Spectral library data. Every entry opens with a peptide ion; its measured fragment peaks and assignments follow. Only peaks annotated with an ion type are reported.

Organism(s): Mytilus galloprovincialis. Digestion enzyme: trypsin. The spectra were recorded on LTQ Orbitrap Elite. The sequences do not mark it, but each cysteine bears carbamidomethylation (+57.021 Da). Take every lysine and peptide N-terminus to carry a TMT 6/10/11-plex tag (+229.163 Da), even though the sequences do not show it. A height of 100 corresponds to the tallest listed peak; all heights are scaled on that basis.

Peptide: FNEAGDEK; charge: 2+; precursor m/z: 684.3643
-----
230.170  100 (tag ion)
349.244  8 (a1+)
376.276  20 (y1+)
377.239  16 (b1+)
491.283  5 (b2+)
505.318  25 (y2+)
592.328  11 (a3+)
620.321  14 (b3+)
663.368  5 (a4+)
674.340  4 (b4-NH3+)
677.365  12 (y4+)
691.358  10 (b4+)
748.406  15 (y5+)
863.404  29 (b6+)
877.449  4 (y6+)
991.485  13 (y7+)
992.470  15 (b7+)
-----
P(correct): 99%

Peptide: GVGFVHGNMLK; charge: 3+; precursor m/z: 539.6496
-----
110.071  100 (imm. H)
120.081  16 (imm. F)
167.093  3 (internal HG-CO)
195.088  7 (internal HG)
230.170  35 (tag ion)
287.192  3 (b1+)
309.132  4 (internal HGN)
358.267  5 (a2+)
376.276  23 (y1+)
386.260  8 (b2+)
443.282  29 (b3+)
489.360  17 (y2+)
562.355  37 (a4+)
590.350  81 (b4+)
620.403  15 (y3+)
661.423  25 (a5+)
689.419  63 (b5+)
734.444  10 (y4+)
791.465  45 (y5+)
928.526  5 (y6+)
-----
P(correct): 99%